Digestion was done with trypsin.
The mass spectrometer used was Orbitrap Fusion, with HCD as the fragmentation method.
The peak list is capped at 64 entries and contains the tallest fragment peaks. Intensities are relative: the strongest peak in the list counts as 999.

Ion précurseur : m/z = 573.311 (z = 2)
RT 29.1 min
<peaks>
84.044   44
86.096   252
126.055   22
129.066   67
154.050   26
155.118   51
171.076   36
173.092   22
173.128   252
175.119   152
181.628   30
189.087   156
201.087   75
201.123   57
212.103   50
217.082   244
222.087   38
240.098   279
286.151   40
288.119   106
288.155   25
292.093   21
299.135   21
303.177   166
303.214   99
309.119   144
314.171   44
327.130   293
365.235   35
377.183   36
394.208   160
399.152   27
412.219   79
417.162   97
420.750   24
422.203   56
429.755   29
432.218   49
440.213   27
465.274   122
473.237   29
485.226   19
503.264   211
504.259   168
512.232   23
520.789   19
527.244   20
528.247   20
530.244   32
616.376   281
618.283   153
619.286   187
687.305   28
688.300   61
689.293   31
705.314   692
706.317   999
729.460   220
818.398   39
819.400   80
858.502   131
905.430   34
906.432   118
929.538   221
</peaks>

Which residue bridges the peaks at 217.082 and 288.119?
The peaks are 71.037 apart, matching alanine (A) with residue mass 71.037.

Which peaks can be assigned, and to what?
y1 +R	175.119
y2 +K	303.214
y5 +LAE	616.376
y6 +L	729.460
y6++	365.235
y7 +E	858.502
y7++	429.755
y8 +A	929.538
y8++	465.274
b2 +SE	217.082
b3 +A	288.119
b4 +E	417.162
b5 +L	530.244
y7-H2O++	420.750
y9-H2O++	520.789
b4-H2O	399.152
b5-H2O	512.232
a2	189.087
int. AEL	314.171
imm E-H2O	84.044
imm L/I	86.096

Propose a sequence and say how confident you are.
SEAELLAEKR (99%)

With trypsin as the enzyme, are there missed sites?
Cleavage was missed after K9, for a total of 1.

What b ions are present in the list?
b2, b3, b4 and b5.

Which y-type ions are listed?
y1, y2, y5, y6, y7 and y8.